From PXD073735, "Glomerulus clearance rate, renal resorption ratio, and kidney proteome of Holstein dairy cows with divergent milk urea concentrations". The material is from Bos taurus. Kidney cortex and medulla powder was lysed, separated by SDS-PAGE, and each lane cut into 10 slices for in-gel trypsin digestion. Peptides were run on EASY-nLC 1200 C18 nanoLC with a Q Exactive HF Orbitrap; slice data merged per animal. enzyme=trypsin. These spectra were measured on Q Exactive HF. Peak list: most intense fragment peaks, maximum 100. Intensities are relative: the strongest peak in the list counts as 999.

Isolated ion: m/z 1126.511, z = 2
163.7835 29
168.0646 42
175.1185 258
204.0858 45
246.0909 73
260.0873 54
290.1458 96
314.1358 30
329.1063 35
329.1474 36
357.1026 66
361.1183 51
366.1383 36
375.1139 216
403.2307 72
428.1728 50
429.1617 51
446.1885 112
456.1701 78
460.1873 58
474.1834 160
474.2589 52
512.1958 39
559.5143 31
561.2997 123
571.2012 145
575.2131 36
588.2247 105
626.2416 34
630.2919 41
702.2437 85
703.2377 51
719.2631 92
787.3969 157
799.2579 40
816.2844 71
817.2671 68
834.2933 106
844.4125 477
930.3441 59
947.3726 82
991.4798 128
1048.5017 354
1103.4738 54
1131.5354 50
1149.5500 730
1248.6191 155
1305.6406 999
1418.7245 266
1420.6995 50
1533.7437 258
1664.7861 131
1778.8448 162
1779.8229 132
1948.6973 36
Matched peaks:
175.1185,y1
246.0909,int NM
260.0873,b3
290.1458,y2
314.1358,int PES
329.1474,int DVN
357.1026,b4-H2O
361.1183,int NMD
375.1139,b4
403.2307,y3
446.1885,a5
456.1701,b5-H2O
460.1873,int DVNM
474.1834,b5
474.2589,y4
561.2997,y5
571.2012,b6-NH3
588.2247,b6
702.2437,b7-NH3
719.2631,b7
787.3969,y7
816.2844,b8-H2O
817.2671,b8-NH3
834.2933,b8
844.4125,y8
930.3441,b9-NH3
947.3726,b9
991.4798,y9
1048.5017,y10
1103.4738,b11
1131.5354,y11-H2O
1149.5500,y11
1248.6191,y12
1305.6406,y13
1418.7245,y14
1533.7437,y15
1664.7861,y16
1778.8448,y17
Candidate: SGDDVNMDIGVTGFGPESAIDR
Conf.: confident
Other candidates: none found
Monoisotopic mass: 2251.0063 Da
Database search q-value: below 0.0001
Protein: Low-density lipoprotein receptor-related protein 2 (LRP2, F1N6H1)
Species: Bos taurus
Observed mass: 2251.007 Da
Residues whose order the peaks leave open: S1-D3, P16-E17